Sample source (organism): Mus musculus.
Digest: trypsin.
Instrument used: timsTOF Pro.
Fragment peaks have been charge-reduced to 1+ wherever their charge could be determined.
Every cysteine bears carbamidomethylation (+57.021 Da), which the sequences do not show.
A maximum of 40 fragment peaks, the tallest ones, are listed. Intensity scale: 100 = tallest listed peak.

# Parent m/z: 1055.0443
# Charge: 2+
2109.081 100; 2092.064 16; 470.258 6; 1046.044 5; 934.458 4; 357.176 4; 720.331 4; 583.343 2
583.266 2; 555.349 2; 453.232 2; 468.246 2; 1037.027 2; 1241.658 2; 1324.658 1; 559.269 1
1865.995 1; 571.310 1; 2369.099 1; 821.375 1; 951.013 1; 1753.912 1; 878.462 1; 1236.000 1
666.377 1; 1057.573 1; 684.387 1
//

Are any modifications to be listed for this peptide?
No, nothing to report.

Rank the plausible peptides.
{"QDIILTTYNILTHDYGTK": 0.99}

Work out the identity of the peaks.
468.25 = y4, 583.27 = y5 +D, 720.33 = y6 +H, 821.38 = y7 +T, 934.46 = y8 +L, 1324.66 = y11 +YNI, 1866.00 = y16, 357.18 = b3 +QDI, 470.26 = b4 +I, 583.34 = b5 +L, 684.39 = b6 +T, 453.23 = b4-NH3, 666.38 = b6-H2O, 555.35 = a5, 1046.04 = parent-H2O²⁺, 2109.08 = parent

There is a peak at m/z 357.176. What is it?
m/z 357.176, ion b3, the first 3 residues (QDI), charge 1+.

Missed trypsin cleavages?
There are none.

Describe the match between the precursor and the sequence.
Against the calculated m/z of 1055.0468, the error is -2.3 ppm.

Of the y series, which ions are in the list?
y4, y5, y6, y7, y8, y11 and y16.